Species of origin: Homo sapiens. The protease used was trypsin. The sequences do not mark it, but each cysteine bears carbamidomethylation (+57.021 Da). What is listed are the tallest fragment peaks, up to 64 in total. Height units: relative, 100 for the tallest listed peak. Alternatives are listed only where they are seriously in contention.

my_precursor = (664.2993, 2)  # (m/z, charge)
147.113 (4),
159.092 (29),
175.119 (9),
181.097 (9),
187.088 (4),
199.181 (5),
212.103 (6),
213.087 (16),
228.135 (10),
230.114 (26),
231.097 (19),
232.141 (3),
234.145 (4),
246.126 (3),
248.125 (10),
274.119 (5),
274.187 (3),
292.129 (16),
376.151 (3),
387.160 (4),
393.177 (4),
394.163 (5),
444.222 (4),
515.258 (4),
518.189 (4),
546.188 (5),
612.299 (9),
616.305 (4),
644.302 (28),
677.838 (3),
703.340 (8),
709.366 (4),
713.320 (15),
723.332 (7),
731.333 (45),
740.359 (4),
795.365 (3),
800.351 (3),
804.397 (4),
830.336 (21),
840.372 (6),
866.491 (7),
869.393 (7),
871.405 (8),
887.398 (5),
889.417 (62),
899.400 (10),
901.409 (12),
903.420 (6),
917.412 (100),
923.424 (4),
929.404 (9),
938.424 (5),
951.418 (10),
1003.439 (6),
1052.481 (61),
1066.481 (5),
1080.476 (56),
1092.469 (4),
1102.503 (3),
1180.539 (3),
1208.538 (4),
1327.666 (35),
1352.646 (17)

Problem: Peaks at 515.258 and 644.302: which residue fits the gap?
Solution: The match is glutamate (E): gap 129.044, residue mass 129.043.

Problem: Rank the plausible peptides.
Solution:
  SRAEAESWYQT	99%

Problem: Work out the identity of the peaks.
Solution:
159.09 → imm W
230.11 → y(2)-18
231.10 → y(2)-17
246.13 → internal SW-28
248.13 → y(2)
274.12 → internal SW
292.13 → internal YQ
393.18 → y(3)-18
394.16 → y(3)-17
444.22 → b(4)
515.26 → b(5)
616.31 → a(6)
644.30 → b(6)
703.34 → a(7)
713.32 → b(7)-18
731.33 → b(7)
889.42 → a(8)
899.40 → b(8)-18
917.41 → b(8)
1052.48 → a(9)
1080.48 → b(9)
1180.54 → a(10)
1208.54 → b(10)

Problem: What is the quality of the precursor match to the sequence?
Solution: Expected m/z 664.2993; deviation 0.0 ppm.

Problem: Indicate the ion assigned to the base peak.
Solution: The signal at m/z 917.412 corresponds to b(8), namely the first 8 residues (SRAEAESW), charge 1+.

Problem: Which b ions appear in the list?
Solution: b4, b5, b6, b7, b8, b9 and b10.